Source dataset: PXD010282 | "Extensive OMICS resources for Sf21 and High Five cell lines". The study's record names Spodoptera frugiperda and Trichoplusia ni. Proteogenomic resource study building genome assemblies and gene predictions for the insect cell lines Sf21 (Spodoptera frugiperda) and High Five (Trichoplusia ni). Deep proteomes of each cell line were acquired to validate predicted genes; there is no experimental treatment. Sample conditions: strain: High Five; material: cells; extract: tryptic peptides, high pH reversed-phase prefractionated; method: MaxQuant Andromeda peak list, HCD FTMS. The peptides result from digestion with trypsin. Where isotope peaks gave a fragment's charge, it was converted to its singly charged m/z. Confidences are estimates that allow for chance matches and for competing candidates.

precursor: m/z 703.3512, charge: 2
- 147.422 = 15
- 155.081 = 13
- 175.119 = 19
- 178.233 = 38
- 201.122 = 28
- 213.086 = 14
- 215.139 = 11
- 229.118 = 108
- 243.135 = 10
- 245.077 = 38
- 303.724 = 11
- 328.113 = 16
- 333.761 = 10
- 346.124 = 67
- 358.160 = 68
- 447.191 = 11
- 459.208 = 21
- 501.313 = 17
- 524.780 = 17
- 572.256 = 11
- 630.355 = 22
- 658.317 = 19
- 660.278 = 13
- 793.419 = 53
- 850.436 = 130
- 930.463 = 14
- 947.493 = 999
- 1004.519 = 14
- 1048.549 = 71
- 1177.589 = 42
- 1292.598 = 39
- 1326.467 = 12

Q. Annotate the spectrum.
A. 175.12 (y1) | 501.31 (y4) | 630.36 (y5) | 793.42 (y6) | 850.44 (y7) | 947.49 (y8) | 1048.55 (y9) | 1177.59 (y10) | 1292.60 (y11) | 229.12 (b2) | 358.16 (b3) | 459.21 (b4) | 930.46 (y8-NH3) | 201.12 (a2) | 155.08 (int(PG)) | 245.08 (int(DE)) | 328.11 (int(DET-H2O)) | 346.12 (int(DET))

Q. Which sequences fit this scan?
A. IDETPGYENVIR
Assignment confidence: very strong, 99%
Other candidates: nothing close